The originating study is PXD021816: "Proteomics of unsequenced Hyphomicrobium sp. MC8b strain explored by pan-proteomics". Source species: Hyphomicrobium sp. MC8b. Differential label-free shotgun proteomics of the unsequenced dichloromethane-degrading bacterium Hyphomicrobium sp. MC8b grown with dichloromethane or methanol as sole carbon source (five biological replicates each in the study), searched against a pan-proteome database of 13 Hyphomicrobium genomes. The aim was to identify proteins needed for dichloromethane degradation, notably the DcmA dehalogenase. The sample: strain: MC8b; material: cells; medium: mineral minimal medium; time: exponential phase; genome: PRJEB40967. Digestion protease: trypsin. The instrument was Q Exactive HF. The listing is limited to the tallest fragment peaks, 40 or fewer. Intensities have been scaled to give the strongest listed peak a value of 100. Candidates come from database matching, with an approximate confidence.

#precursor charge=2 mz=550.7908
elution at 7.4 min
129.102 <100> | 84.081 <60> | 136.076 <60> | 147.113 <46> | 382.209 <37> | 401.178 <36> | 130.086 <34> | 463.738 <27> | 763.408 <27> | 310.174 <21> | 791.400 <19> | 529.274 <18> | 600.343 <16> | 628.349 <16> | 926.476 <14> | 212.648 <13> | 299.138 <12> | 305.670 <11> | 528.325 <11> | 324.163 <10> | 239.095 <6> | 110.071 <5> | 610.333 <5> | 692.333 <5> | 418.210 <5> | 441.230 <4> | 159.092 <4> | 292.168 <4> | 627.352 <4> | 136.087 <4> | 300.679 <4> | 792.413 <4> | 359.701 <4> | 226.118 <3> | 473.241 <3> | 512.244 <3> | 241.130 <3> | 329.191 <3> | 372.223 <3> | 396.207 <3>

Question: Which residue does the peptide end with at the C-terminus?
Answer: Residue: lysine (K).

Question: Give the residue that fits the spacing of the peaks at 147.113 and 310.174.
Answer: The interval measures 163.061 and matches tyrosine (Y), residue mass 163.063.

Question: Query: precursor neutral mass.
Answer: It comes to 1099.567 Da, via (m/z − 1.00728) × 2.

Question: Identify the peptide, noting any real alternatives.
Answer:
1) REDKVYYK - almost certain

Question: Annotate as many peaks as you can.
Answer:
mz,ion
129.102,y1-H2O
84.081,immonium K-NH3
136.076,immonium Y
147.113,y1
401.178,b3
130.086,y1-NH3
463.738,y7-H2O 2+
763.408,a6
310.174,y2
791.400,b6
529.274,b4
600.343,a5
628.349,b5
926.476,y7-H2O
305.670,b5-H2O 2+
610.333,b5-H2O
292.168,y2-H2O
473.241,y3
512.244,b4-NH3
396.207,b6 2+

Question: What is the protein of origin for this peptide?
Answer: Large ribosomal subunit protein uL13 (rplM, N0B4W7, Hyphomicrobium denitrificans), residues 69 to 76.

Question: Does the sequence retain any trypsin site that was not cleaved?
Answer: The missed-cleavage count is 2, with no cut after R1 and K4.